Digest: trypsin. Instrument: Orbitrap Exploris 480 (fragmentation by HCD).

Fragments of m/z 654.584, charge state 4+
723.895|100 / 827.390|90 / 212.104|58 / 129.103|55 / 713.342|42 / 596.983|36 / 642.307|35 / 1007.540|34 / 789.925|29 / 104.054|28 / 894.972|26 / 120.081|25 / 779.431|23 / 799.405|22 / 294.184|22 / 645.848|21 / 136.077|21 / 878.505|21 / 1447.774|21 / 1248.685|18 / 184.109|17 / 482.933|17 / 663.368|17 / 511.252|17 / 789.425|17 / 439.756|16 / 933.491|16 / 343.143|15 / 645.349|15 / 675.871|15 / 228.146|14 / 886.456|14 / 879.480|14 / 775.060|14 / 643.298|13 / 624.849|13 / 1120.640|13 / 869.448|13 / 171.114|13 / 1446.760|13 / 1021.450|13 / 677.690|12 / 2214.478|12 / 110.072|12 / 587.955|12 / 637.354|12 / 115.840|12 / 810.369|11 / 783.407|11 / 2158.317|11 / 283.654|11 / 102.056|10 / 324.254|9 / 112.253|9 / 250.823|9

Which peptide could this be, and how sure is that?
- ARPEGMANPNMPTGAIEVEVKEFK - 99%

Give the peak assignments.
ion	m/z
immonium E	102.056
immonium M	104.054
immonium F	120.081
y(1)-H2O	129.103
internal NP-CO	184.109
internal NP	212.104
b(2)	228.146
y(2)	294.184
internal PNM	343.143
y(7)^2	439.756
y(13)^3	482.933
y(16)^3	596.983
y(11)^2	624.849
b(6)	642.307
b(7)	713.342
y(13)^2	723.895
y(6)	779.431
y(14)^2	789.425
y(14)^2 iso1	789.925
b(8)-NH3	810.369
b(8)	827.390
y(7)	878.505
y(16)-NH3^2	886.456
y(16)^2	894.972
y(8)	1007.540
b(10)-NH3	1021.450
y(9)	1120.640
y(11)	1248.685
y(13)	1446.760
y(13) iso1	1447.774

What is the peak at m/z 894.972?
m/z 894.972 corresponds to y(16)^2, i.e. the last 16 residues (PNMPTGAIEVEVKEFK), charge 2+.